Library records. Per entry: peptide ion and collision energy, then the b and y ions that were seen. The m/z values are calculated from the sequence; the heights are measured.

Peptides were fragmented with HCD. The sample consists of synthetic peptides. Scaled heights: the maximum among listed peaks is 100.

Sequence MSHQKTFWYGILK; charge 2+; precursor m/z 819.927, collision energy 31
• 147.113  47% y1
• 260.197  96% y2
• 356.139  79% b3
• 373.281  13% y3
• 430.302  50% y4
• 484.197  61% b4
• 593.366  38% y5
• 612.292  25% b5
• 633.790  51% b10 2+
• 642.361  7% y10 2+
• 690.332  37% b11 2+
• 710.890  100% y11 2+
• 713.340  13% b6
• 746.874  9% b12 2+
• 754.406  36% y12 2+
• 779.445  21% y6
• 860.408  13% b7
• 926.513  29% y7
• 1027.561  67% y8
• 1046.488  18% b8
• 1155.656  78% y9
• 1209.551  17% b9
• 1283.715  35% y10
• 1379.656  32% b11
• 1492.741  6% b12

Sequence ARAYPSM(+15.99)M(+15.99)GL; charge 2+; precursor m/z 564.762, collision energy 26
• 132.102  3% y1
• 189.123  12% y2
• 228.146  4% b2
• 299.183  4% b3
• 336.159  29% y3
• 397.187  15% b7 2+
• 462.246  100% b4
• 470.704  26% b8 2+
• 483.194  9% y4
• 499.215  25% b9 2+
• 559.299  8% b5
• 570.226  6% y5
• 646.331  13% b6
• 667.279  63% y6
• 793.366  50% b7
• 830.342  2% y7
• 940.402  15% b8
• 997.423  14% b9

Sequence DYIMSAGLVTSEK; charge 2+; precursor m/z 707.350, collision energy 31
• 147.113  4% y1
• 276.155  3% y2
• 279.098  100% b2
• 363.187  12% y3
• 392.182  37% b3
• 464.235  32% y4
• 511.763  1% y10 2+
• 523.222  2% b4
• 563.304  15% y5
• 610.254  1% b5
• 676.388  6% y6
• 733.409  38% y7
• 804.446  32% y8
• 891.478  79% y9
• 1022.519  78% y10
• 1135.603  16% y11

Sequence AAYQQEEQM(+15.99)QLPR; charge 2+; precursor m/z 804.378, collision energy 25
• 143.081  2% b2
• 175.119  5% y1
• 272.172  100% y2
• 306.145  10% b3
• 385.256  18% y3
• 434.203  12% b4
• 513.314  11% y4
• 562.262  10% b5
• 587.780  7% y9 2+
• 651.809  20% y10 2+
• 660.350  15% y5
• 691.305  9% b6
• 733.341  34% y11 2+
• 768.859  3% y12 2+
• 788.408  18% y6
• 820.347  6% b7
• 917.451  29% y7
• 948.406  6% b8
• 1046.494  44% y8
• 1095.441  6% b9
• 1174.552  47% y9
• 1223.500  11% b10
• 1302.611  10% y10
• 1336.584  31% b11
• 1465.674  1% y11

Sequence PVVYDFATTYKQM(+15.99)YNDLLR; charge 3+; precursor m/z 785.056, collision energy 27
• 175.119  9% y1
• 197.128  97% b2
• 288.203  2% y2
• 296.197  36% b3
• 401.287  13% y3
• 459.260  6% b4
• 516.314  2% y4
• 534.761  1% y8 2+
• 574.287  9% b5
• 598.808  7% y9 2+
• 630.357  6% y5
• 680.340  5% y10 2+
• 707.356  2% b12 2+
• 721.356  3% b6
• 730.864  8% y11 2+
• 781.388  17% y12 2+
• 792.393  2% b7
• 793.420  13% y6
• 816.906  16% y13 2+
• 890.440  24% y14 2+
• 893.440  1% b8
• 940.456  9% y7
• 947.954  36% y15 2+
• 976.940  1% b16 2+
• 994.488  2% b9
• 1029.485  73% y16 2+
• 1068.514  20% y8
• 1079.020  100% y17 2+
• 1128.554  19% y18 2+
• 1196.609  9% y9
• 1359.673  7% y10
• 1460.720  5% y11
• 1561.768  3% y12
• 1632.805  2% y13

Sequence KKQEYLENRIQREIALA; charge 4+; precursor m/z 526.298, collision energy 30
• 129.102  7% b2 2+
• 203.139  9% y2
• 257.197  2% b2
• 339.184  4% b5 2+
• 395.727  2% b6 2+
• 514.298  2% b4
• 572.644  2% b13 3+
• 592.349  10% y10 2+
• 610.339  9% b14 3+
• 634.018  100% b15 3+
• 656.870  30% y11 2+
• 658.697  3% y16 3+
• 671.713  61% b16 3+
• 677.362  2% b5
• 713.412  20% y12 2+
• 794.944  3% y13 2+
• 950.524  2% b15 2+

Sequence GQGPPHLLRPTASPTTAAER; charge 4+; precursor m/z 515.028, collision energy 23
• 175.119  2% y1
• 186.087  17% b2
• 223.622  3% y4 2+
• 243.109  2% b3
• 274.145  6% y5 2+
• 304.162  4% y2
• 373.196  8% y7 2+
• 375.199  20% y3
• 446.236  21% y4
• 504.276  2% b15 3+
• 547.283  27% y5
• 573.316  1% y16 3+
• 605.667  7% y17 3+
• 613.344  7% b12 2+
• 624.674  100% y18 3+
• 656.860  30% b13 2+
• 685.873  3% y13 2+
• 742.415  3% y14 2+
• 745.384  2% y7
• 755.910  11% b15 2+
• 806.434  5% b16 2+
• 810.944  2% y15 2+
• 859.471  8% y16 2+

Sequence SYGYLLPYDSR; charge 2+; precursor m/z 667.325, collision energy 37
• 175.119  11% y1
• 251.103  33% b2
• 262.151  100% y2
• 308.124  37% b3
• 377.178  5% y3
• 471.187  4% b4
• 540.241  4% y4
• 584.271  2% b5
• 637.294  88% y5
• 750.378  40% y6
• 863.462  35% y7
• 1026.526  7% y8
• 1083.547  31% y9

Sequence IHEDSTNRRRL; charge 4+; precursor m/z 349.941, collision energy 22
• 251.150  5% b2
• 301.514  20% y7 3+
• 339.856  2% y8 3+
• 382.871  30% y9 3+
• 422.553  7% b10 3+
• 428.557  100% y10 3+
• 451.768  2% y7 2+
• 495.220  4% b4
• 509.281  2% y8 2+
• 573.802  4% y9 2+

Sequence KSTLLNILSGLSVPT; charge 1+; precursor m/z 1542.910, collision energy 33
• 217.118  8% y2
• 430.266  10% b4
• 543.350  30% b5
• 657.393  34% b6
• 770.477  100% b7
• 883.561  81% b8
• 970.593  52% b9
• 1027.615  38% b10
• 1140.699  74% b11
• 1227.731  52% b12
• 1326.799  83% b13
• 1327.783  7% y13

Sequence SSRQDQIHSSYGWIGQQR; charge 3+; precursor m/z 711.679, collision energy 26
• 476.733  100% b8 2+
• 488.258  50% y4
• 520.249  67% b9 2+
• 563.765  33% b10 2+
• 574.258  17% b5
• 601.342  33% y5
• 645.297  33% b11 2+
• 659.818  50% y11 2+
• 673.808  50% b12 2+
• 702.317  50% b6
• 766.847  33% b13 2+
• 780.389  17% y13 2+
• 787.421  33% y6
• 815.401  67% b7
• 823.390  33% b14 2+
• 844.442  83% y7
• 1007.506  33% y8
• 1094.538  33% y9
• 1181.570  67% y10

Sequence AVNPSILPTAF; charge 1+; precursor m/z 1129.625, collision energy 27
• 166.086  1% y1
• 171.113  4% b2
• 237.123  3% y2
• 285.156  24% b3
• 338.171  4% y3
• 382.208  6% b4
• 435.224  100% y4
• 469.241  17% b5
• 548.308  91% y5
• 582.325  48% b6
• 695.409  73% b7
• 792.461  3% b8
• 845.477  26% y8
• 893.509  3% b9
• 959.520  3% y9
• 964.546  8% b10